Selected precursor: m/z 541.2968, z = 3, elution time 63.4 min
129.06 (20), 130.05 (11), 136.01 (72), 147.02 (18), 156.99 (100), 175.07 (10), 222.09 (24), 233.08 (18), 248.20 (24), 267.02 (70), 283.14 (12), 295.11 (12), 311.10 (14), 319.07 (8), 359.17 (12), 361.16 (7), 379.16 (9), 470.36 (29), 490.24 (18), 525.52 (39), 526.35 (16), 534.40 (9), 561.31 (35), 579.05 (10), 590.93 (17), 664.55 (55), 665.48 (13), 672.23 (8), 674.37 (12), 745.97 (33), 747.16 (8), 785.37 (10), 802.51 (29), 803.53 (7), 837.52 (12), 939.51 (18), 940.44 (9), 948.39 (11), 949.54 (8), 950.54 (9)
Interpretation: MYFIQHGVVSVLTK, probability 99%
Calculated monoisotopic mass: 1620.8698 Da
Mass error: -0.7 ppm
Intensity explained: 55%
Precursor neutral mass: 1620.869 Da
Order not shown by the fragments: G7-V11
Peak annotations: 129.06 -> y1-H2O, 136.01 -> imm(Y), 147.02 -> y1, 248.20 -> y2, 267.02 -> a2, 295.11 -> b2, 361.16 -> y3, 470.36 -> y9 2+, 525.52 -> y10-H2O 2+, 534.40 -> y10 2+, 590.93 -> y11 2+, 664.55 -> y12 2+, 745.97 -> y13 2+, 802.51 -> y8, 803.53 -> y8 M+1, 939.51 -> y9, 940.44 -> y9 M+1

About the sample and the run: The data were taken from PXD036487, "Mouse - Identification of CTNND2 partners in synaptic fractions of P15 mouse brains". In terms of species, the sample is from Mus musculus. Sample conditions: strain: Swiss; material: brain synaptic membrane fraction; time: postnatal day 15. Enzyme used for proteolysis: trypsin. Setup: Orbitrap Fusion, HCD. Fragment m/z values are accurate only to about 0.5.